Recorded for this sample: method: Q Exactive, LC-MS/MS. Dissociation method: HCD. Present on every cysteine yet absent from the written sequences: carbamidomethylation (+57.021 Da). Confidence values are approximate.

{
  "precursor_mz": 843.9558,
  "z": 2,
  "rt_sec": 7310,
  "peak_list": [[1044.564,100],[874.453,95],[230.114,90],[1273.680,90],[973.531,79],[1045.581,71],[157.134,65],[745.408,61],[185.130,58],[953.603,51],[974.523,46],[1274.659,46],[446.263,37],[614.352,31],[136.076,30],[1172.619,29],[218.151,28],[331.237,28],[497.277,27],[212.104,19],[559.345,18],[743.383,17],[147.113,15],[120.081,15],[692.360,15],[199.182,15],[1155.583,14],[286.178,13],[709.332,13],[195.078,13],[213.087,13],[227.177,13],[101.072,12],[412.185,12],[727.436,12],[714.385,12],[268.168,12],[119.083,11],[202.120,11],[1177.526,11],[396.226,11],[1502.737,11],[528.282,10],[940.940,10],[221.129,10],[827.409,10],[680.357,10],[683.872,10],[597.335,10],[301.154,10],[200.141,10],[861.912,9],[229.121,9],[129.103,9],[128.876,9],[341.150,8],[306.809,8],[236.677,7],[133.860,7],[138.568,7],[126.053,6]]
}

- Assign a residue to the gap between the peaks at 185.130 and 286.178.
  Difference 101.048, in line with threonine (T) (residue mass 101.048).

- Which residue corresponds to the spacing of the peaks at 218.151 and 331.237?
  Spacing 113.086 -> leucine or isoleucine (L/I), residue mass 113.084.

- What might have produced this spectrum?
  ALTQTQAVEGEIDLAK 99%

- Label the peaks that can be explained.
  101.072,immonium Q
129.103,y_1-H2O+
147.113,y_1+
157.134,a_2+
185.130,b_2+
200.141,y_2-H2O+
202.120,int TQ-CO
212.104,int TQ-H2O
218.151,y_2+
229.121,int VE
230.114,int TQ
268.168,b_3-H2O+
286.178,b_3+
301.154,int TQA
331.237,y_3+
396.226,b_4-H2O+
446.263,y_4+
497.277,b_5-H2O+
559.345,y_5+
692.360,y_13-H2O++
714.385,b_7+
743.383,y_14-NH3++
745.408,y_7+
874.453,y_8+
973.531,y_9+
1044.564,y_10+
1155.583,y_11-NH3+
1172.619,y_11+
1273.680,y_12+

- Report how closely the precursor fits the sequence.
  With a calculated m/z of 843.9491, the error comes to +8.0 ppm.